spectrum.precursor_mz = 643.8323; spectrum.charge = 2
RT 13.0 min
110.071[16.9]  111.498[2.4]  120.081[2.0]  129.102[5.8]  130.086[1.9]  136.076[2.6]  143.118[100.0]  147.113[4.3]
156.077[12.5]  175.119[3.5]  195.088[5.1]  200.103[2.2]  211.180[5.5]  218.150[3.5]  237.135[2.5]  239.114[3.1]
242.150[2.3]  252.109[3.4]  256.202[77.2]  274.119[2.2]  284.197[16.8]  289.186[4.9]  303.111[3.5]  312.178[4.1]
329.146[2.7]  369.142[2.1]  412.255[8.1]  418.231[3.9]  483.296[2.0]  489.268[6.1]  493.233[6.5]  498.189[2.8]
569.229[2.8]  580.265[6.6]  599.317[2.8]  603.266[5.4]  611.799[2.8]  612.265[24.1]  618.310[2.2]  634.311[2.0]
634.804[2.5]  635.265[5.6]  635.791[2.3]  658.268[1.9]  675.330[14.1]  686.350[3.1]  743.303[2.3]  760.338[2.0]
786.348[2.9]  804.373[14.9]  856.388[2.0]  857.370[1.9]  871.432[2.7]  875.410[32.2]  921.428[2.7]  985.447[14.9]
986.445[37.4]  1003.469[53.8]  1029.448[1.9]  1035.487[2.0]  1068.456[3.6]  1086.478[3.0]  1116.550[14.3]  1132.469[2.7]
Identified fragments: 147.113: y1 +K, 218.150: y2 +A, 289.186: y3 +A, 418.231: y4 +E, 489.268: y5 +A, 618.310: y6 +E, 675.330: y7 +G, 804.373: y8 +E, 875.410: y9 +A, 1003.469: y10 +Q, 1116.550: y11 +I, 284.197: b2 +[+57.0215]-II, 412.255: b3 +Q, 483.296: b4 +A, 129.102: y1-H2O, 130.086: y1-NH3, 985.447: y10-H2O, 986.445: y10-NH3, 493.233: y10-H2O^2, 143.118: a1, 256.202: a2, 200.103: int. QA, 242.150: int. IQ, 329.146: int. QAE
Best match: [+57.0215]-IIQAEGEAEAAK
ID confidence: moderate, 75%
Could also be: another sequence or form - very low, 25%
Observed mass: 1285.650 Da

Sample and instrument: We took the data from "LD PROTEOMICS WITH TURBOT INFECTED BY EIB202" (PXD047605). organism=Scophthalmus maximus. The sample: material: liver lipid droplets; time: 48 hours post-injection; treatment: PBS injection (control). Digestion protease: trypsin. The measurements used Q Exactive HF as the mass spectrometer and HCD for fragmentation.